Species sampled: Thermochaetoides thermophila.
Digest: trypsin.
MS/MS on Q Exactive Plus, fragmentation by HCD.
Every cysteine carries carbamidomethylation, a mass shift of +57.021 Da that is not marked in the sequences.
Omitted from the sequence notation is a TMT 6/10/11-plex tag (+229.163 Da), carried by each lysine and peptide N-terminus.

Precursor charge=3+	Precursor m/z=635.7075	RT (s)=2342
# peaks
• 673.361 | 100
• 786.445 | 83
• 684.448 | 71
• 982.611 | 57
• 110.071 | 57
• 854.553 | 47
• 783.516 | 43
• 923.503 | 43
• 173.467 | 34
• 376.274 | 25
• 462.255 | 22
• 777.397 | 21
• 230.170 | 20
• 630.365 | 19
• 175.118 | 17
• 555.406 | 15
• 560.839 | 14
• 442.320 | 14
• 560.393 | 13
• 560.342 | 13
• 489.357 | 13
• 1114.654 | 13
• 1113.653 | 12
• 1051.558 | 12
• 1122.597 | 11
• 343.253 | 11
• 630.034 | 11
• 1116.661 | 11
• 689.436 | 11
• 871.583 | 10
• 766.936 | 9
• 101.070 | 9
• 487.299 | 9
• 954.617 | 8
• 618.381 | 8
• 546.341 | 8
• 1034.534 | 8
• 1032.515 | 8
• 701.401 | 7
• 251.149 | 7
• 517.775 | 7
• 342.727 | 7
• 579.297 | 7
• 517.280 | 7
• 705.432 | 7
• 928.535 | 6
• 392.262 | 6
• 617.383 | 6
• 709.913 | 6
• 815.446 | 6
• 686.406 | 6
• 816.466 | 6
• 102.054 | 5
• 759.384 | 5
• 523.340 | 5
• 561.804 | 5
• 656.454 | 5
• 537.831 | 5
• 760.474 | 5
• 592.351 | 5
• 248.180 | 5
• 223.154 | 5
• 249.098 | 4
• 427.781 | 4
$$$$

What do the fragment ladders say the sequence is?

At charge 3+, a precursor m/z of 635.7075 gives a neutral mass of 1904.101 Da.

y series read C-terminus first; origin at water plus a proton (19.018):
y1 175.118: +156.100 = R
y ion 487.299: +312.181 = an open gap
y ion 673.361: +186.062 = a gap (could be W, or A + D, or E + G, in either order)
y ion 786.445: +113.084 = L/I
y ion 923.503: +137.058 = H
y ion 1051.558: +128.055 = Q
y ion 1122.597: +71.039 = A
MH+ exceeds the last y ion by 782.51, corresponding to an open gap

From a start of one proton (1.007), the b ions read from the N-terminal end:
b1 343.253: +342.246 = L/I with the terminal +229.16
b2 442.320: +99.067 = V
b3 555.406: +113.086 = L/I
b4 684.448: +129.042 = E
b5 783.516: +99.068 = V
b6 854.553: +71.037 = A
b7 982.611: +128.058 = Q

Sequence with mass gaps: LVLEVAQHL<186.062><312.181>R. Mass does not tell L from I, so L stands for either.

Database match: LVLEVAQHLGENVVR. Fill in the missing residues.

Gap 186.062 -> GE (186.064)
Gap 312.181 -> NVV (312.180)
Peptide mass: 1904.105 Da (calculated).

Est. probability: 0.99
Ion assignments:
- y(1), 175.118
- y(4), 487.299
- y(6), 673.361
- y(7), 786.445
- y(8), 923.503
- y(8)^2+, 462.255
- y(9), 1051.558
- y(10), 1122.597
- y(10)^2+, 561.804
- b(1), 343.253
- b(2), 442.320
- b(3), 555.406
- b(4), 684.448
- b(5), 783.516
- b(6), 854.553
- b(7), 982.611
- b(8)^2+, 560.342
- b(11)^2+, 709.913
- b(12)^2+, 766.936
- b(13)^2+, 816.466
- y(9)-17, 1034.534
- y(9)-18^2+, 517.280
- y(9)-17^2+, 517.775
- b(11)-17^2+, 701.401
- a(4), 656.454
- a(7), 954.617
- precursor-17^3+, 630.034
- int. HL-28, 223.154
- int. HL, 251.149
- imm Q, 101.070
- imm E, 102.054
- imm H, 110.071
- whole tag, 230.170
- precursor-17^3+ isotope, 630.365